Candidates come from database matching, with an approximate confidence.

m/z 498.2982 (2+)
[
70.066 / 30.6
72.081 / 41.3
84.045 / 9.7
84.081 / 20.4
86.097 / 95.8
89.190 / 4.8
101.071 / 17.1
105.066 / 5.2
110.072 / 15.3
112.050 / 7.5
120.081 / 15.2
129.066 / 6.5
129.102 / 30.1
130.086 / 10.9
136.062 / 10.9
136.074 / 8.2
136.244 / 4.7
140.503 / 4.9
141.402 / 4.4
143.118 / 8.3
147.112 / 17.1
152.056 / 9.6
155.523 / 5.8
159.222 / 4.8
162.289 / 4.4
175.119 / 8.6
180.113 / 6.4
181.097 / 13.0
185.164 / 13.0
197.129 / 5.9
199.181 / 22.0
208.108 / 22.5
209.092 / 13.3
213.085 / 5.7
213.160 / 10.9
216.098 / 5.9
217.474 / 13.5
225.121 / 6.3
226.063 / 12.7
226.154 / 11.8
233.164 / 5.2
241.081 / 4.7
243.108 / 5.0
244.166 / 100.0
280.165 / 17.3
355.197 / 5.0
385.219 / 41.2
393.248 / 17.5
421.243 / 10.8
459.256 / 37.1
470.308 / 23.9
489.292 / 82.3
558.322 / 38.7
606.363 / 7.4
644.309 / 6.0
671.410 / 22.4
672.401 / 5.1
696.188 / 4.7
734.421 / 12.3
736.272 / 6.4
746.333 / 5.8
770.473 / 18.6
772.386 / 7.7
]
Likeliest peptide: QPVLVSQPK - confident
Molecular formula: C45H78N12O13
Calculated mass: 994.5811 Da
Precursor error: +0.7 ppm
Backbone bonds with an ion: 6 of 8
Protein match: Piwi-like protein 1 (Piwil1, Q9JMB7)
Protein positions: 360-368
Taxon: Mus musculus
Precursor neutral mass: 994.582 Da
Order taken from the database: Q1-P2, S6-Q7
Fragment ions: [(147.112, "y1"), (244.166, "y2"), (459.256, "y4"), (558.322, "y5"), (671.410, "y6"), (770.473, "y7"), (129.102, "y1-H2O"), (130.086, "y1-NH3"), (226.154, "y2-H2O"), (355.197, "y3-NH3"), (208.108, "b2-H2O"), (209.092, "b2-NH3"), (421.243, "b4-NH3"), (606.363, "b6-H2O"), (734.421, "b7-H2O"), (101.071, "a1"), (489.292, "precursor-H2O^2+"), (185.164, "int(VL-CO)"), (197.129, "int(PV)"), (213.160, "int(VL)"), (216.098, "int(SQ)"), (70.066, "immonium P"), (72.081, "immonium V"), (84.045, "immonium Q-NH3"), (84.081, "immonium K-NH3"), (86.097, "immonium L/I")]

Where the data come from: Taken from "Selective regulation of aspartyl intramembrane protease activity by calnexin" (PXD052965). The sample is from Mus musculus. Protease for the digest: trypsin. Tandem mass spectra were obtained on Q Exactive HF.